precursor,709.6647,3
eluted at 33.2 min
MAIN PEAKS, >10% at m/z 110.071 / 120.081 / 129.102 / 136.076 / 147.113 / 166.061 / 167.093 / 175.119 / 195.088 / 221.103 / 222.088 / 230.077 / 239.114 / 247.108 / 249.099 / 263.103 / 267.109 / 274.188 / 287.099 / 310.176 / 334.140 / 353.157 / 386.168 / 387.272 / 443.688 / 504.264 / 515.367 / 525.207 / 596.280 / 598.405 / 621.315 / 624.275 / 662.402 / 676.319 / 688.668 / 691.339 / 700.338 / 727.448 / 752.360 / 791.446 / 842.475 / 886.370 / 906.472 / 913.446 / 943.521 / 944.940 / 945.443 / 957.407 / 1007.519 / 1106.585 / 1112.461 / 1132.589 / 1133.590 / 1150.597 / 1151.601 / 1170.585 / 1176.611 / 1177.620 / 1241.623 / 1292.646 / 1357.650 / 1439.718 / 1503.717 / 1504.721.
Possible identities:
#1 THNDGVFDAYTDEM[Oxidation]KIVR, probability 0.99
Formula: C91H139N25O32S
Calculated monoisotopic mass: 2125.9739 Da
Precursor error: -0.8 ppm
Explained intensity: 68%
Ion assignments:
m/z 239.11: b2
m/z 136.08: imm(Y)
m/z 943.52: y8-CH4SO
m/z 624.28: b6
m/z 957.41: b9
m/z 1007.52: y8
m/z 120.08: imm(F)
m/z 175.12: y1
m/z 906.47: y7
m/z 886.37: b8
m/z 842.48: y7-CH4SO
m/z 263.10: internal FD
m/z 110.07: imm(H)
m/z 221.10: b2-H2O
m/z 1106.59: y9-CH4SO
m/z 1177.62: y10-CH4SO
m/z 287.10: internal NDG
m/z 791.45: y6
m/z 230.08: internal ND
m/z 274.19: y2
m/z 945.44: y16^2 13C
m/z 515.37: y4
m/z 1170.59: y9
m/z 752.36: y12^2
m/z 1439.72: y12-CH4SO
m/z 1292.65: y11-CH4SO
m/z 596.28: a6
m/z 727.45: y6-CH4SO
m/z 1504.72: y12 13C
m/z 504.26: y8^2
m/z 1241.62: y10
m/z 1503.72: y12
m/z 387.27: y3
m/z 386.17: internal NDGV
m/z 621.32: y10^2
m/z 353.16: b3
m/z 525.21: b5
m/z 443.69: b8^2
m/z 662.40: y5
m/z 598.41: y5-CH4SO
m/z 944.94: y16^2
m/z 334.14: internal FDA

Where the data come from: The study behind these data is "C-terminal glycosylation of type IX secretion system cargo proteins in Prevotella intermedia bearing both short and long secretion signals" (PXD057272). Source species: Prevotella intermedia ATCC 25611 = DSM 20706. Conditions of this sample: strain: ATCC 25611; medium: brain-heart infusion and tryptic soy broth with hemin, vitamin K and cysteine; time: 24 h growth. Protease for the digest: trypsin. The data come from Orbitrap Fusion Lumos.